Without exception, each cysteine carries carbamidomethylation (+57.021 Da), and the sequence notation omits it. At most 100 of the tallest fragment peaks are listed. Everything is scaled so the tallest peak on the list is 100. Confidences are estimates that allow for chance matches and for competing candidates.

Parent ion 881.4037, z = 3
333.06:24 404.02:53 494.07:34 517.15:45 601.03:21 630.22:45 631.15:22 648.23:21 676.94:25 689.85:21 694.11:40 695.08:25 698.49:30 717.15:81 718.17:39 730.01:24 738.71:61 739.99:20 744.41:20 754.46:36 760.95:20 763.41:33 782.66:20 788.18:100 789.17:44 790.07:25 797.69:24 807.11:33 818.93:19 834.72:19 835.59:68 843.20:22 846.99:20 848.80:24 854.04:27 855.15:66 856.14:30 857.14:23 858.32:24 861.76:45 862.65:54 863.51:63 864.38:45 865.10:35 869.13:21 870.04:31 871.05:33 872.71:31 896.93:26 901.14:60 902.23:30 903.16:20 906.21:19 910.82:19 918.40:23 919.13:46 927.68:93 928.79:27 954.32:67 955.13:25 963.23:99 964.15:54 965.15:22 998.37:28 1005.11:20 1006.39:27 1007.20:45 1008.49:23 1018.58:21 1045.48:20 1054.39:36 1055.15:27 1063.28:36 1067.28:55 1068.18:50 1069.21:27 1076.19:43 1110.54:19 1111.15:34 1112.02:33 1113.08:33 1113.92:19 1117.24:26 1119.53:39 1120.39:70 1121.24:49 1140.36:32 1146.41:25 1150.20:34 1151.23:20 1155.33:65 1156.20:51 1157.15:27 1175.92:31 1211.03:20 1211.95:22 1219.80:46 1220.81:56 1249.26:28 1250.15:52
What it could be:
* DTLM(+15.99)M(+15.99)GADHYQTESEIASLLAEGK [confident, 98%]
PTMs: oxidation on M4 and oxidation on M5 | Molecular formula: C110H176N28O43S2 | Calculated mass: 2641.1887 Da | Explained intensity: 31% | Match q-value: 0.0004
Fragment assignments:
* 333.06 = y3
* 404.02 = y4
* 517.15 = y5
* 630.22 = y6
* 717.15 = y7
* 788.18 = y8
* 1117.24 = y11
* 738.71 = y14++
* 648.23 = b11++
* 698.49 = b12++
* 763.41 = b13++
* 807.11 = b14++
* 871.05 = b15++
* 927.68 = b16++
* 963.23 = b17++
* 1007.20 = b18++
* 1063.28 = b19++
* 1155.33 = b21++
* 1219.80 = b22++
* 797.69 = b14-H2O++
* 1146.41 = b21-H2O++
* 631.15 = y6 isotope
* 718.17 = y7 isotope
* 789.17 = y8 isotope

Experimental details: Proteolysis was carried out with trypsin. Ions fragmented via CID. MS2 resolution: low (0.5 m/z tolerance).